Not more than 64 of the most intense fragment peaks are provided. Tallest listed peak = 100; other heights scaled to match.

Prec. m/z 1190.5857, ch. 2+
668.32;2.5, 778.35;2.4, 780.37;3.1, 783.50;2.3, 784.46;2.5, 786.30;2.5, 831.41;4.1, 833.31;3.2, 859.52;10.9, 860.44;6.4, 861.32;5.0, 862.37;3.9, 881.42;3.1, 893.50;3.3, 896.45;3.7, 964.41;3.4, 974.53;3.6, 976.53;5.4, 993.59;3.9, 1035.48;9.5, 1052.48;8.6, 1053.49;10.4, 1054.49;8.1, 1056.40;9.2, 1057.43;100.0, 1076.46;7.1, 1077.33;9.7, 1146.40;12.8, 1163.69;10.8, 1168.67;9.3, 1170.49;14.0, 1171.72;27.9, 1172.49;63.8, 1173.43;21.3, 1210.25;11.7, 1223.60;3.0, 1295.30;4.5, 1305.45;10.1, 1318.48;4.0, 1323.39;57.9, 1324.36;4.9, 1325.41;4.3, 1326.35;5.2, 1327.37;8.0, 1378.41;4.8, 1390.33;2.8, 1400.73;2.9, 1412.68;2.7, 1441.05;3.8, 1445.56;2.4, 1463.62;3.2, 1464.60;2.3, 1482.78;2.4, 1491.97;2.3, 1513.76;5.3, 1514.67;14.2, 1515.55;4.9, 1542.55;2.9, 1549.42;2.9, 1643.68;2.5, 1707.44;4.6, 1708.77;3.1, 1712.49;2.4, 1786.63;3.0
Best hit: VFIMDSC(cam)DELIPEYLNFIR(+6)
P(correct): 0.40
Other contenders: none of these (prob. 0.60)
Fragment matches: 668.32 y5, 831.41 y6, 1057.43 y8, 1170.49 y9, 1412.68 y11, 1210.25 b10, 1323.39 b11, 1549.42 b13, 1712.49 b14, 1305.45 b11-H2O, 1324.36 b11 M+1

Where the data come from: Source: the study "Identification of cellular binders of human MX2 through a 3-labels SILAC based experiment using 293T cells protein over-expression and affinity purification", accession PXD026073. The analysed material came from Homo sapiens. For digestion, trypsin was used. Instrument for these spectra: LTQ Orbitrap Velos. Fragments were measured at unit resolution, so match them within 0.5 m/z.